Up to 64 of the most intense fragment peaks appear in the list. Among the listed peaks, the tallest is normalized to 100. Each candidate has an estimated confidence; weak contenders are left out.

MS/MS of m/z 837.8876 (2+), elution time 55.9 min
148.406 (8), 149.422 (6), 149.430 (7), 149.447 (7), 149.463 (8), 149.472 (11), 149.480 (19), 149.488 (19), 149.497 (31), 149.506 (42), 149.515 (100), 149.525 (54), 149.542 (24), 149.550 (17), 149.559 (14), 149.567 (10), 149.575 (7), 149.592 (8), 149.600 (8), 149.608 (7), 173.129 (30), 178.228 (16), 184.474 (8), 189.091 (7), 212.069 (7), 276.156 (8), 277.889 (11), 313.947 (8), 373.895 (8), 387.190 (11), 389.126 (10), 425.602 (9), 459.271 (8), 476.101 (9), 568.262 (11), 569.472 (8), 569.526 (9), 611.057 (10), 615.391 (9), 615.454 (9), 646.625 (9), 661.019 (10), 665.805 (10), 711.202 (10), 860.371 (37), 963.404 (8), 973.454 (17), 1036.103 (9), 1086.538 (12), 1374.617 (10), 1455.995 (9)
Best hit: SLNNC[+57.0215]LIYEYEEK (confidence 90%)
PTMs: carbamidomethylation on C5
Calculated monoisotopic mass: 1673.7607 Da
Precursor error: -0.0 ppm
Share of listed intensity explained: 17%
Protein match: HTH OST-type domain-containing protein (PBANKA_1115200, A0A509AM20)
Residues: 227-239
Organism: Plasmodium berghei
Ions assigned:
- y6, 860.371
- a2, 173.129
- y7, 973.454
- y8, 1086.538
- y4, 568.262
- y3-H2O, 387.190
- y2, 276.156

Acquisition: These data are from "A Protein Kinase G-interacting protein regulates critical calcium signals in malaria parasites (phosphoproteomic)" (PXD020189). Material from Plasmodium berghei ANKA was analysed. Experimental condition: strain: ANKA. The proteins had been digested by trypsin. The mass spectrometer used for acquisition was Orbitrap Fusion Lumos.